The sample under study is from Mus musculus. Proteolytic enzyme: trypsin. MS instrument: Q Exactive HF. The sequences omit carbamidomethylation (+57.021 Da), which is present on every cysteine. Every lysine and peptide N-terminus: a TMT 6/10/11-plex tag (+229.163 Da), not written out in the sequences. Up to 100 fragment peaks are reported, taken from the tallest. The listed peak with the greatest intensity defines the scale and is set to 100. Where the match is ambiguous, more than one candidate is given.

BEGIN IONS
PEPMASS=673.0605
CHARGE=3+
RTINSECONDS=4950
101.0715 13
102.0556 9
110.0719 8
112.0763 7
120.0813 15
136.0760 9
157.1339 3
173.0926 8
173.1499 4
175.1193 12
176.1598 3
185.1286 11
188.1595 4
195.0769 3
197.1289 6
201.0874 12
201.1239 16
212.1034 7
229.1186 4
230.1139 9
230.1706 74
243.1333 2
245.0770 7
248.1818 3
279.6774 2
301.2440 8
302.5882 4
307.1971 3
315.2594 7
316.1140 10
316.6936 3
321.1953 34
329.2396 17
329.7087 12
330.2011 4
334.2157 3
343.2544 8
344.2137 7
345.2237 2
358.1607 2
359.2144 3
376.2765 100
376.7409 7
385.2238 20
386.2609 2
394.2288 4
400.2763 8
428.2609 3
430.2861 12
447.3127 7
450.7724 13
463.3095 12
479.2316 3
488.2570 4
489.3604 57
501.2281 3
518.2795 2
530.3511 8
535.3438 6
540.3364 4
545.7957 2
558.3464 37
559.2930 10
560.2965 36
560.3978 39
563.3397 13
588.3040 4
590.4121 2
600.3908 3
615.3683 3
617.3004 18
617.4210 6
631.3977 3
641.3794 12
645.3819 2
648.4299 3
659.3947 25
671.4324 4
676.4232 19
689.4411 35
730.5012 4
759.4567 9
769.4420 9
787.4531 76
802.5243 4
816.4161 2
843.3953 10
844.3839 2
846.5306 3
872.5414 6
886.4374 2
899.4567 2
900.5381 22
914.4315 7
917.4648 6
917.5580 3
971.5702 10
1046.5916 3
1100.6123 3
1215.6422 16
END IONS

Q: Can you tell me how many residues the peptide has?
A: The peptide has 14 residues.

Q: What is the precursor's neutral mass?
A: Neutral mass: 2016.160 Da; formula: (m/z − 1.00728) × 3.

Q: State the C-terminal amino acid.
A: The residue is lysine (K).

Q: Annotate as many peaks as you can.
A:
y1 +K	376.28
y2 +L	489.36
y3 +A	560.40
y4 +E	689.44
y4²⁺	345.22
y5 +I	802.52
y6 +D	917.56
y7 +E	1046.59
b1 +V	329.24
b2 +T	430.29
b3 +Q	558.35
b4 +T	659.39
b5 +Q	787.45
b6 +L	900.54
b7 +A	971.57
b8 +E	1100.61
b9 +D	1215.64
y4-H2O	671.43
b3-H2O	540.34
b4-H2O	641.38
b5-H2O	769.44
a1	301.24
a3	530.35
a4	631.40
a5	759.46
a6	872.54
internal LA-CO	157.13
internal AE-CO	173.09
internal LA	185.13
internal AE	201.09
internal DI-CO	201.12
internal TQ-H2O	212.10
internal DI	229.12
internal TQ	230.11
internal IE	243.13
internal ED	245.08
internal AED	316.11
internal EDI	358.16
Imm-Q	101.07
Imm-E	102.06
tag ion	230.17

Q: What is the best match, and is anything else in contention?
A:
#1 VTQTQLAEDIEALK - 0.99

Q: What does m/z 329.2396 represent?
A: m/z 329.2396, ion b1, the first residue (V), charge 1+.